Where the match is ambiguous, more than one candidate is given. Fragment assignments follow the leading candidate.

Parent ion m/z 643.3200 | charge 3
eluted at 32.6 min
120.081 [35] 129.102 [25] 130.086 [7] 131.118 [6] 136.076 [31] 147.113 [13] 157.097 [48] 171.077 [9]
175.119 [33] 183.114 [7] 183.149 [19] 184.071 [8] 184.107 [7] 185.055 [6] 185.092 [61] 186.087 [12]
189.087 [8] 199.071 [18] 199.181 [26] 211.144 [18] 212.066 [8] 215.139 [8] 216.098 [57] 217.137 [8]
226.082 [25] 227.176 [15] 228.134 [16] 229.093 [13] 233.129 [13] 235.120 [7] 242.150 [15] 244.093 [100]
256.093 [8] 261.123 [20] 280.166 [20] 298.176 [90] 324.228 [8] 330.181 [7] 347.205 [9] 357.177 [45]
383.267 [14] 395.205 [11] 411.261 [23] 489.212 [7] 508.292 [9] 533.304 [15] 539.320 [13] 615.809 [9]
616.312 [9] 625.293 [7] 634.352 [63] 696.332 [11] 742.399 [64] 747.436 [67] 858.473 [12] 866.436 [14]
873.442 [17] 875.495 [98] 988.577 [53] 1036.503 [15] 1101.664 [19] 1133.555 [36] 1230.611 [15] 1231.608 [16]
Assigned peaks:
175.119,y1 +R
395.205,y3 +GY
508.292,y4 +L
742.399,y6 +PH
873.442,y7 +M
1036.503,y8 +Y
1133.555,y9 +P
1230.611,y10 +P
615.809,y10^2
244.093,b2 +NE
357.177,b3 +I
226.082,b2-H2O
216.098,a2
136.076,imm Y
616.312,y10^2+i
1231.608,y10+i
Call: NEILNNPPYMPHLGYR, very strong
Mods: none | Formula: C87H130N24O24S | Precursor error: -1.5 ppm | Cleavages seen: 10 of 15 | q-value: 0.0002 | Neutral mass: 1926.938 Da | Order not shown by the fragments: N1-E2, L4-N6, P11-H12, G14-Y15

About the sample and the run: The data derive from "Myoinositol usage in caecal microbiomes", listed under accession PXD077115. Species: Gallus gallus. Conditions of this sample: material: enrichment culture cell pellet from caecal digesta; treatment: 13C-labelled myo-inositol, 1 mM; dose: 1 mM; time: 8 hour incubation; medium: anaerobic minimal medium, 39 °C. Digested with trypsin. Measured on Q Exactive HF (HCD).